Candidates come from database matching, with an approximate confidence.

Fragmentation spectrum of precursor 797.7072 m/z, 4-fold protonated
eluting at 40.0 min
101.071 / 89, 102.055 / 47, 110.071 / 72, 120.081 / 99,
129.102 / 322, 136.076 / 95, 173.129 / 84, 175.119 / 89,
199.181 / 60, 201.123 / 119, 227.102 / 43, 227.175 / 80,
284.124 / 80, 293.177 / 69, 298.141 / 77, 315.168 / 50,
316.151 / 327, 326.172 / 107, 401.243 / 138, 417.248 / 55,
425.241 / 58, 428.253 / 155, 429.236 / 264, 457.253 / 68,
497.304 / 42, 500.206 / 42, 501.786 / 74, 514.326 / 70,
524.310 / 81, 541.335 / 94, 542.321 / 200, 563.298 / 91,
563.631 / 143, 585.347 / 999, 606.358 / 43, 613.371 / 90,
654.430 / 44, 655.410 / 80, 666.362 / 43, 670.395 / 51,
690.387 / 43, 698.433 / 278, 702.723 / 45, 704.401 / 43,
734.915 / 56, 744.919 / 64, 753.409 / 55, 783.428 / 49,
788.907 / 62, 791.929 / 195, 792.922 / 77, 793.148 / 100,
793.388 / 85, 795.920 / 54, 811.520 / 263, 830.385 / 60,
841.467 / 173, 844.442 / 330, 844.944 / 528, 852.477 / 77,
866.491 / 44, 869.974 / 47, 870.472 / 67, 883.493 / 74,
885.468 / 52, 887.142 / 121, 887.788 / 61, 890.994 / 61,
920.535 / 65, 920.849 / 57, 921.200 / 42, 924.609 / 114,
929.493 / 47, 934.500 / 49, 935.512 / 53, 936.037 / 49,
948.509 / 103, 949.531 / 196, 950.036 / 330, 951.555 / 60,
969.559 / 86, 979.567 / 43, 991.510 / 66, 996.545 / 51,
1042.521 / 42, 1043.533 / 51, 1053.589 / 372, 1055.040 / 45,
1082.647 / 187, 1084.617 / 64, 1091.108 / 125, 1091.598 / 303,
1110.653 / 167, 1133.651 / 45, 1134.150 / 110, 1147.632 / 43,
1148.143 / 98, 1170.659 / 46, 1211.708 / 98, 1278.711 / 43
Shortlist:
* LSDILLGEKIPLDVVNEQTGEIIIPANRK (prob. 0.99)
Calculated monoisotopic mass: 3186.7864 Da
Intensity explained: 54%
Bond coverage: 19 of 28
Taxon: Akkermansia muciniphila
Precursor neutral mass: 3186.800 Da
Stretches of unproven order: L1-S2, G7-E8, P11-L12, G20-E21, P25-K29
Fragment assignments: 585.347 y5+, 293.177 y5++, 698.433 y6+ +I, 811.520 y7+ +I, 924.609 y8+ +I, 1110.653 y10+ +GE, 1211.708 y11+ +T, 606.358 y11++, 670.395 y12++ +Q, 734.915 y13++ +E, 791.929 y14++ +N, 890.994 y16++ +VV, 948.509 y17++ +D, 1053.589 y19++ +PL, 702.723 y19+++, 920.535 y25+++, 996.545 y27+++ +DI, 201.123 b2+ +LS, 316.151 b3+ +D, 429.236 b4+ +I, 542.321 b5+ +L, 655.410 b6+ +L, 841.467 b8+ +GE, 969.559 b9+ +K, 1082.647 b10+ +I, 704.401 b13++ +PLD, 129.102 y1-H2O+, 783.428 y14-NH3++, 298.141 b3-H2O+, 524.310 b5-H2O+, 951.555 b9-H2O+, 173.129 a2+, 401.243 a4+, 514.326 a5+, 199.181 int. IL-CO, 227.175 int. IL, 315.168 int. GEK, 326.172 int. PLD, 425.241 int. PLDV, 428.253 int. LGEK, 101.071 imm. Q, 102.055 imm. E

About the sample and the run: Sample source (organism): Akkermansia muciniphila ATCC BAA-835. Conditions of this sample: strain: MucT (ATCC BAA-835); material: cells; medium: basal medium; treatment: vehicle control; time: 12 h. The proteins underwent trypsin digestion. MS/MS on Orbitrap Exploris 480, fragmentation by HCD.